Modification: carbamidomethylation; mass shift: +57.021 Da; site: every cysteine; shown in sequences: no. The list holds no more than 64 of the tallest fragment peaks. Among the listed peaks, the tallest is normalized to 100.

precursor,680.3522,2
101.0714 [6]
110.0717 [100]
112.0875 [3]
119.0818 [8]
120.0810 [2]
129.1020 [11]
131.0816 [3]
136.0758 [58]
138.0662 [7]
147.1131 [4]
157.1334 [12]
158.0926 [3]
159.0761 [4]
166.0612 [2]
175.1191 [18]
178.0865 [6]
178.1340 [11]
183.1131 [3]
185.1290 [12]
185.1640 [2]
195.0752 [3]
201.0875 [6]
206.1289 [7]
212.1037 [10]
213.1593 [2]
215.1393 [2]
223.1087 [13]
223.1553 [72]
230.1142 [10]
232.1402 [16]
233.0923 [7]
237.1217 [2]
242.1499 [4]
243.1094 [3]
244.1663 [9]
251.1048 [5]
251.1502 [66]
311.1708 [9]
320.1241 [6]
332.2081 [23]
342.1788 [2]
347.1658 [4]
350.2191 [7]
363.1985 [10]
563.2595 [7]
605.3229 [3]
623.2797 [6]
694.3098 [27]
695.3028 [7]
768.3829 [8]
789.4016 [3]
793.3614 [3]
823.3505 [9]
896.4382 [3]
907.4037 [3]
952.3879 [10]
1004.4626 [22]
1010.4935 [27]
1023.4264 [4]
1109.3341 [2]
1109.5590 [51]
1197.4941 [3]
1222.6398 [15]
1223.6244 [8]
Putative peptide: HLVNQYLESTR
Probability: 0.99
Alternative assignments: none
Chemical formula: C59H94N18O19 | Observed mass: 1358.690 Da
Annotated peaks:
imm Q: 101.0714
imm H: 110.0717
imm R-NH3: 112.0875
imm Y: 136.0758
y1-NH3: 158.0926
y1: 175.1191
internal LV-CO: 185.1640
internal LV: 213.1593
a2: 223.1553
internal NQ: 243.1094
b2: 251.1502
b3-H2O: 332.2081
internal VNQ: 342.1788
b3: 350.2191
y3: 363.1985
y5: 605.3229
y6: 768.3829
y7: 896.4382
y8: 1010.4935
y9: 1109.5590
y10: 1222.6398

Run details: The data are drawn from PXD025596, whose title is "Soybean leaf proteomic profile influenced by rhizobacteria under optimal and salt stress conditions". Source species: Glycine max. The sample: material: leaf; setting: growth chamber, vermiculite; time: 28 days after planting. The proteins had been digested by trypsin. The data come from Q Exactive HF.